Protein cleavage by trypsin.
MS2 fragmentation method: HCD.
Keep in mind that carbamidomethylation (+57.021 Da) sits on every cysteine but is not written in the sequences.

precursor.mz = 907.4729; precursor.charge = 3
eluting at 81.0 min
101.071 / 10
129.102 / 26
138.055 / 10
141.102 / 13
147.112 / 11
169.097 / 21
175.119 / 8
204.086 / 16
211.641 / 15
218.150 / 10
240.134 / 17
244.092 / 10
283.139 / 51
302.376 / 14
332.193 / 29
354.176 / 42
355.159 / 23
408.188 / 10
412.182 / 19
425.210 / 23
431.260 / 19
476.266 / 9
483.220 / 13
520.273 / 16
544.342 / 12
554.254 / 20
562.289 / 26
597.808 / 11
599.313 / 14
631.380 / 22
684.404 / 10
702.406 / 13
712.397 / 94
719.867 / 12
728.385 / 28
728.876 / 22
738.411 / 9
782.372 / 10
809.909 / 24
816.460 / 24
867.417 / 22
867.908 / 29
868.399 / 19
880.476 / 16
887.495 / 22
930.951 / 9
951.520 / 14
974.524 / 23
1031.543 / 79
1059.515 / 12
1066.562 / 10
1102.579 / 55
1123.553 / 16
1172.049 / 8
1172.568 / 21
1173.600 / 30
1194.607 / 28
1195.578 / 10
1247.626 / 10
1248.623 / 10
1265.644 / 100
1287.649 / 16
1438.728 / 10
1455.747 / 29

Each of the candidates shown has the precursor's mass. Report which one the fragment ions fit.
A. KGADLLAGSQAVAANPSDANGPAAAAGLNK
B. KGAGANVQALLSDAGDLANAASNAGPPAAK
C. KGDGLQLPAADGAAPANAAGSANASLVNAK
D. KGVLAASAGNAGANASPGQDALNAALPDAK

KGDGLQLPAADGAAPANAAGSANASLVNAK (C). Series b and y, matched ions: 3 for A, 3 for B, 28 for C and 4 for D.

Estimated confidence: 0.99
Annotated peaks: b14 = 1265.644; b7 = 712.397; y11 = 1031.543; y12 = 1102.579; b3-18 = 283.139; internal-APAN = 354.176; y13 = 1173.600; y3 = 332.193; y16 = 1455.747; y16^2 = 728.385; b13 = 1194.607; y1-18 = 129.102; b12^2 = 562.289; y8 = 816.460; b18^2 = 809.909; y10 = 974.524; internal-PANAA = 425.210; internal-PAAD = 355.159; y6 = 631.380; y9 = 887.495; y16^2 iso1 = 728.876; b2-17 = 169.097; internal-PAADG = 412.182; y4 = 431.260; internal-PAA = 240.134; b12 = 1123.553; y14 = 1287.649; b9 = 880.476; b6 = 599.313; b10 = 951.520; y7 = 702.406; internal-PAADGA = 483.220; y5 = 544.342; y16-17^2 = 719.867; y1 = 147.112; b13^2 = 597.808; internal-ADG = 244.092; imm. Q = 101.071; y7-18 = 684.404; b11 = 1066.562; b14-17 = 1248.623; y16-17 = 1438.728; y2 = 218.150; b14-18 = 1247.626; b10^2 = 476.266